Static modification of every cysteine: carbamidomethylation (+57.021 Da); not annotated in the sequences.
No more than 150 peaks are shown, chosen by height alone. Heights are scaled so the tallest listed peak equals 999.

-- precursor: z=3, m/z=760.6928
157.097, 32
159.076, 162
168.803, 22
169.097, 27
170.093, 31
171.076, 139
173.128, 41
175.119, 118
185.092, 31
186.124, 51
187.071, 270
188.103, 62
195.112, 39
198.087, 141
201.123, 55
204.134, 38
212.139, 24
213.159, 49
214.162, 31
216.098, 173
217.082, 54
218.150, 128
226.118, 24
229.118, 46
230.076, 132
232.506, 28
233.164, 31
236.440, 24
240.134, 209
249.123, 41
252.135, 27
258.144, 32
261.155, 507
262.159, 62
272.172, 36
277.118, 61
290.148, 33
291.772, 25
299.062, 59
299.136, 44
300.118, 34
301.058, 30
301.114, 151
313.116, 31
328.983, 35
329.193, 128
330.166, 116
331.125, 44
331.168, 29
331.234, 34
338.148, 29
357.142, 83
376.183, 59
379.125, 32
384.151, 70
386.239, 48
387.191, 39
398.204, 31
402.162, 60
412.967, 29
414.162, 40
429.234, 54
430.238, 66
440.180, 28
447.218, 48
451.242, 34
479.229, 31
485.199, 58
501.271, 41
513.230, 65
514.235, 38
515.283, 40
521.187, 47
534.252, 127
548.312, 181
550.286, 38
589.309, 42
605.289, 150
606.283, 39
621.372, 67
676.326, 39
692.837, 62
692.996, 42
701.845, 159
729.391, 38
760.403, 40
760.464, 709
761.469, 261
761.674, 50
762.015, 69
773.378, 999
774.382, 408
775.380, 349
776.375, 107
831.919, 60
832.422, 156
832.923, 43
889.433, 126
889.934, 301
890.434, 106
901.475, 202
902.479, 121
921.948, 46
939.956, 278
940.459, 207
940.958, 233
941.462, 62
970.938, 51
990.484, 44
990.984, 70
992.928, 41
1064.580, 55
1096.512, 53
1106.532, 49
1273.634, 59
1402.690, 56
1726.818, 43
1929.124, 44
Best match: ADNTTDLFEDEKKPAASADGGK (prob. 0.99)
Molecular formula: C95H150N26O39
Theoretical neutral mass: 2279.0553 Da
Precursor error: +0.5 ppm
Cleavages seen: 17 of 21
Taxon: Roseburia intestinalis
Residues whose order the peaks leave open: A1-D2, L7-F8, D10-E11, G21-K22
Fragment assignments:
a2 159.076
internal-PA 169.097
y2-18 186.124
b2 187.071
internal-NT-28 188.103
internal-NT-18 198.087
internal-DL-28 201.123
y2 204.134
internal-NT 216.098
internal-TD 217.082
internal-DL 229.118
internal-DN 230.076
internal-PAA 240.134
internal-FE-28 249.123
internal-EK 258.144
y3 261.155
y3 M+1 262.159
internal-FE 277.118
b3 301.114
internal-DNT-18 313.116
internal-TDL 330.166
internal-DNT 331.125
internal-TDL M+1 331.168
y4 376.183
b4-18 384.151
internal-EKK 386.239
y9^2+ 387.191
internal-PAASA 398.204
b4 402.162
y5 447.218
y10^2+ 451.242
b5-18 485.199
internal-PAASAD 513.230
internal-PAASAD M+1 514.235
y11^2+ 515.283
internal-FEDE 521.187
y6 534.252
y7 605.289
y8 676.326
y14-18^2+ 692.837
y14^2+ 701.845
y9 773.378
y9 M+1 774.382
y9 M+2 775.380
y16^2+ 831.919
y17^2+ 889.433
y10 901.475
y10 M+1 902.479
y18^2+ 939.956
y18^2+ M+1 940.459
y18^2+ M+2 940.958
y18^2+ M+3 941.462
y19^2+ 990.484
y19^2+ M+1 990.984
y21-17^2+ 1096.512
y13 1273.634
y14 1402.690

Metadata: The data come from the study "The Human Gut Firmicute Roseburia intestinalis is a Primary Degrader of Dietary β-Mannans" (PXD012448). Sample organism: Roseburia intestinalis L1-82. Experimental condition: strain: L1-82; genome: PRJNA30005; medium: YCFA with 0.5% acetylated galactoglucomannan; time: mid-exponential phase. Cleaved with trypsin. Measured on Q Exactive (HCD).